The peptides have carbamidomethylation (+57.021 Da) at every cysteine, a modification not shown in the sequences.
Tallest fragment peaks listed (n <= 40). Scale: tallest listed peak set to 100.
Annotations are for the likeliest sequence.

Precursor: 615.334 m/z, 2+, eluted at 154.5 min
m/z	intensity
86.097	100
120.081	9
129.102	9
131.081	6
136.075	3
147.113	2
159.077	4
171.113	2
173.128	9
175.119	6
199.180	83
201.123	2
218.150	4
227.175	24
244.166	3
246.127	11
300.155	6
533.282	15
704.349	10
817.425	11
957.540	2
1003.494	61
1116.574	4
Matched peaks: 147.113 y1; 218.150 y2; 704.349 y6; 817.425 y7; 1003.494 y9; 1116.574 y10; 227.175 b2; 129.102 y1-H2O; 201.123 y2-NH3; 199.180 a2; 171.113 int(LG); 300.155 int(LGE); 86.097 L/I immonium
Candidate: LLGELDELEAK, confident
Modifications: none; Monoisotopic mass: 1228.6551 Da; Explained intensity: 82%; Cleavages seen: 6 of 10; Precursor neutral mass: 1228.653 Da; Stretches of unproven order: G3-E4, D6-E9

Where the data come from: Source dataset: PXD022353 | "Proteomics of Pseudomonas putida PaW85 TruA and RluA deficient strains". The sample was sourced from Pseudomonas putida KT2440. Sample conditions: strain: PaW85 (KT2440 isogenic); material: whole cells; genotype: rluA deletion; medium: M9 glucose + casamino acids; time: mid-log phase. Cleaved with trypsin. The spectra were recorded on LTQ Orbitrap XL.